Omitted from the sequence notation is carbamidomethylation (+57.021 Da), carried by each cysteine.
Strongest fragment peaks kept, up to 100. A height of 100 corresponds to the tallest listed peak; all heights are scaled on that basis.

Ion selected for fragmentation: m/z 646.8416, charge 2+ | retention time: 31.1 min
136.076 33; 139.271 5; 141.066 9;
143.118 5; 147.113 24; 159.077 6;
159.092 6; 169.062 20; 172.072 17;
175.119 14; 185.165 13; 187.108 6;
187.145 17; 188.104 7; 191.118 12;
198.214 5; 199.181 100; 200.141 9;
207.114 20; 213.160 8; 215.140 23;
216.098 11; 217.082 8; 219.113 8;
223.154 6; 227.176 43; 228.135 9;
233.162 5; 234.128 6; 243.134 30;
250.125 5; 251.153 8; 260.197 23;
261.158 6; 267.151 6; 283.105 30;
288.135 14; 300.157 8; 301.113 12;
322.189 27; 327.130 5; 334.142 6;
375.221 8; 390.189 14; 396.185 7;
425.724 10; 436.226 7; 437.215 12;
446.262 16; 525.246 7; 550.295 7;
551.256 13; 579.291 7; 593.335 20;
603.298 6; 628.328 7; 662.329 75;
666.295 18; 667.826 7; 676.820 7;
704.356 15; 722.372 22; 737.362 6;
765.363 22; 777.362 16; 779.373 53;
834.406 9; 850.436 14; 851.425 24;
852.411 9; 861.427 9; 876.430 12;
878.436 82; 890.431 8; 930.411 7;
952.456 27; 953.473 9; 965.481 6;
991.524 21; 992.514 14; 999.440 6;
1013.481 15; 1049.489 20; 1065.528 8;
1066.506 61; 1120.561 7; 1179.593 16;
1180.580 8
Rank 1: LLNTEEFADLK
Chance of being right: 0.99
Also possible: none found
Mods: none
Chemical formula: C58H93N13O20
Calculated monoisotopic mass: 1291.6660 Da
Explained intensity: 31%
Cleavages seen: 10 of 10
Order taken from the database: none
Assignments: 147.113 [y1], 260.197 [y2], 375.221 [y3], 446.262 [y4], 593.335 [y5], 722.372 [y6], 851.425 [y7], 952.456 [y8], 1066.506 [y9], 1179.593 [y10], 227.176 [b2], 704.356 [y6-H2O], 1049.489 [y9-NH3], 525.246 [y9-NH3++], 199.181 [a2], 300.157 [internal ADL], 334.142 [internal FAD]

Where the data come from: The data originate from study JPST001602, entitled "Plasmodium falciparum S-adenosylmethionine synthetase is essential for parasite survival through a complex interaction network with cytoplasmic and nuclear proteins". Sample details: organism: Plasmodium falciparum; strain: NF54; extract: streptavidin pull-down of biotinylated proteins; method: nanoLC-MS/MS Orbitrap Exploris 480 DDA positive mode. Digestion: trypsin. Fragmentation: HCD.